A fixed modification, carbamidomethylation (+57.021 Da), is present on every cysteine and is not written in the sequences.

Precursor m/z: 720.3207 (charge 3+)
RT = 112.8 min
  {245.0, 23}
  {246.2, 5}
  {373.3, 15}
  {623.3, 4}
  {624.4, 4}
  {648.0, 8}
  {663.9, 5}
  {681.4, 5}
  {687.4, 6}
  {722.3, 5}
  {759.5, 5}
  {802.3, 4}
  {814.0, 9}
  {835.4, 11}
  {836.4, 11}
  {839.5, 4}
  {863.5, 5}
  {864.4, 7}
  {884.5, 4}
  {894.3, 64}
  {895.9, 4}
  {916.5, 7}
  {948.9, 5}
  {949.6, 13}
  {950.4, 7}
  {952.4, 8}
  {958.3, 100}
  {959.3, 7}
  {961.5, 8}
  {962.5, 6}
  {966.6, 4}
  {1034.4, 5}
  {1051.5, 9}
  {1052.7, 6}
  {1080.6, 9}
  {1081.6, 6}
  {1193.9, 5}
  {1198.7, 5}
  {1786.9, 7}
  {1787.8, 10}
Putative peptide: TNYDEVIDTFDDMNLKPE [very likely]
Modifications: none
Chemical formula: C93H139N21O36S
Calculated monoisotopic mass: 2157.9412 Da
Precursor error: -0.4 ppm
Matched intensity: 65%
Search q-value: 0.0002
Precursor neutral mass: 2157.940 Da
Peak annotations: 245.0: y2+ | 373.3: y3+ | 961.5: y8+ | 623.3: b5+ | 722.3: b6+ | 835.4: b7+ | 1051.5: b9+ | 1198.7: b10+ | 1786.9: b15+ | 894.3: b15++ | 958.3: b16++ | 1034.4: b9-NH3+ | 948.9: b16-H2O++ | 962.5: y8+ isotope | 1052.7: b9+ isotope | 1787.8: b15+ isotope

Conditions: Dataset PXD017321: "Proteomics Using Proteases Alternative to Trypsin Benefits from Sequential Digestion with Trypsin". Sample species: Schizosaccharomyces pombe OY26. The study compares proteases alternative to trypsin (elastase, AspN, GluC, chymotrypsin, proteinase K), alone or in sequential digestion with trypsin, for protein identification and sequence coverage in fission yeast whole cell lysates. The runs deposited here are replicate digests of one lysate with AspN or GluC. Recorded for this sample: strain: oy26; material: whole cell lysate; extract: in-gel digest with GluC. The protease used was Glu-C. Acquisition: CID on LTQ Orbitrap Elite. Fragment m/z values are accurate only to about 0.5.